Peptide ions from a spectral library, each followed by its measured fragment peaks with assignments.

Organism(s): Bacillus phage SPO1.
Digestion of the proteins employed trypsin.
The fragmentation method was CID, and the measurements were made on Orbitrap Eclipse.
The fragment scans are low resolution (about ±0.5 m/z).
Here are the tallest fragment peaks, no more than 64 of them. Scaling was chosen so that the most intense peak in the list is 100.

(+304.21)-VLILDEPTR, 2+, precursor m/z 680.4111
(305.2, 2)
(325.1, 3)
(326.2, 2)
(355.9, 2)
(373.0, 15) "y3"
(373.9, 2) "y3 isotope"
(376.0, 3) "a1"
(404.2, 10) "b1"
(451.3, 16)
(484.1, 10) "y4-H2O"
(502.0, 53) "y4"
(503.0, 8) "y4 isotope"
(508.0, 2)
(508.6, 3)
(509.1, 3)
(509.6, 2)
(517.4, 10) "b2"
(519.9, 2)
(533.3, 4)
(538.1, 8)
(560.1, 2)
(565.7, 6)
(574.4, 30)
(598.4, 8)
(606.9, 5)
(609.0, 2)
(616.0, 100)
(617.1, 3)
(630.3, 7) "b3"
(631.3, 2) "b3 isotope"
(648.3, 3)
(649.5, 2)
(652.2, 2)
(658.1, 5)
(658.8, 2)
(662.0, 8)
(662.8, 6)
(665.9, 2)
(668.5, 3)
(670.9, 4)
(698.4, 2)
(721.2, 2)
(743.4, 4) "b4"
(843.1, 3)
(858.3, 67) "b5"
(859.8, 2)
(906.0, 2)
(956.3, 8) "y8"
(957.3, 2) "y8 isotope"
(987.3, 14) "b6"
(988.3, 4) "b6 isotope"
(1034.2, 2)
(1035.3, 5)
(1130.1, 2)
(1198.2, 2)
(1199.1, 9)
(1200.2, 6)
(1200.8, 3)
(1201.4, 2)
(1202.3, 7)
(1203.3, 9)
(1204.4, 8)
(1205.4, 8)
(1206.2, 2)
ID confidence: firm, 99%